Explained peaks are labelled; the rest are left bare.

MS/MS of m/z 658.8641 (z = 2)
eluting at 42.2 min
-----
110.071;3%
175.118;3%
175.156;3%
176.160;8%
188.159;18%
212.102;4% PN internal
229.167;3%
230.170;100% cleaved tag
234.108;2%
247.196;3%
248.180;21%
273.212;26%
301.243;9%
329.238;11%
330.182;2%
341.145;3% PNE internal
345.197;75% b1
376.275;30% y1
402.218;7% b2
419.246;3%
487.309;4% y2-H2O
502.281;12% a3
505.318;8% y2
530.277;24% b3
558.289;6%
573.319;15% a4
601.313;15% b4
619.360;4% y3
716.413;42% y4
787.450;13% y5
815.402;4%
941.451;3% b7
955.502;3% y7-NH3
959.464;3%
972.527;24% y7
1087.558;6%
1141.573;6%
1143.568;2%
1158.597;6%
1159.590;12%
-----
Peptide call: [+229.1629]-N[+0.9840]GQAPNEK[+229.1629]
ID confidence: 99%
Mods: a TMT 6/10/11-plex tag on the N-terminus, deamidation on N1 and a TMT 6/10/11-plex tag on K8; Intensity explained: 71%; Bond coverage: 7 of 7; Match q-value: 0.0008; Stretches of unproven order: none

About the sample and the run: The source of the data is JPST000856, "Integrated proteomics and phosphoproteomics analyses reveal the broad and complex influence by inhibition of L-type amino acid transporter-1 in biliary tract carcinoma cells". The sample is from Homo sapiens. Recorded for this sample: strain: KKU-213; material: biliary tract cancer cells; extract: whole proteome. Enzyme used for proteolysis: trypsin. Source instrument: Q Exactive.